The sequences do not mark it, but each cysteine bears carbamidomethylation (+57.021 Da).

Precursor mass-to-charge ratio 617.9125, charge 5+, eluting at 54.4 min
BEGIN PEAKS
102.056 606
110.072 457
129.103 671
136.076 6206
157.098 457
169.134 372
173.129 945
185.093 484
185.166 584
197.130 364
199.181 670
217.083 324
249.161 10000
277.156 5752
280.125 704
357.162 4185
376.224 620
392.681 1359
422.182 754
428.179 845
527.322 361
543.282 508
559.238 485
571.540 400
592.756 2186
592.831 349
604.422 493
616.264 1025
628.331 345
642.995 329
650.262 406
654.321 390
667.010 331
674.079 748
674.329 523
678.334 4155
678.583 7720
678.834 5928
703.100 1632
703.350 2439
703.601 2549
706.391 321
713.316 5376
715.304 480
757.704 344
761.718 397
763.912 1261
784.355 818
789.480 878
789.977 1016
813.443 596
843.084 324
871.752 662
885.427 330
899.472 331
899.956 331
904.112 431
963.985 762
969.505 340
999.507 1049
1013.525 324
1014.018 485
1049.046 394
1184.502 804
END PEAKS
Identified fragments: {"y3": 422.182, "y4": 559.238, "y4^2": 280.125, "y5": 616.264, "y6": 713.316, "y6^2": 357.162, "y7": 784.355, "y7^2": 392.681, "y11^2": 592.756, "y20^3": 761.718, "y23^3": 871.752, "y24^3": 904.112, "b2": 277.156, "b3": 376.224, "a2": 249.161, "internal-PS-CO": 157.098, "internal-VP-CO": 169.134, "internal-PS": 185.093, "internal-VP": 197.130, "internal-SE": 217.083, "internal-PSQD": 428.179, "Imm-E": 102.056, "Imm-H": 110.072, "Imm-Y": 136.076}
Proposed peptides:
* YIVPSQDLRPYKVNIDPSSEAPGHSCR (fairly confident, 90%)
Molecular formula: C134H209N39O43S
Precursor error: +5.6 ppm
Matched intensity: 51%
Protein: Interleukin-1 receptor-associated kinase 3 (IRAK3, Q9Y616)
Organism: Homo sapiens
Measured neutral mass: 3084.526 Da
Order not shown by the fragments: Y1-I2, S5-D7, L8-D16, P17-E20, S25-R27

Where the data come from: The sample was prepared from Homo sapiens. Sample conditions: extract: whole proteome; method: triplex SILAC (light/medium/heavy), basic reversed-phase fractionation, Q Exactive; silac mix: light DMSO, medium lenalidomide 1 uM, heavy lenalidomide 10 uM; fraction: 13. The proteins underwent trypsin digestion. Frag. method: HCD.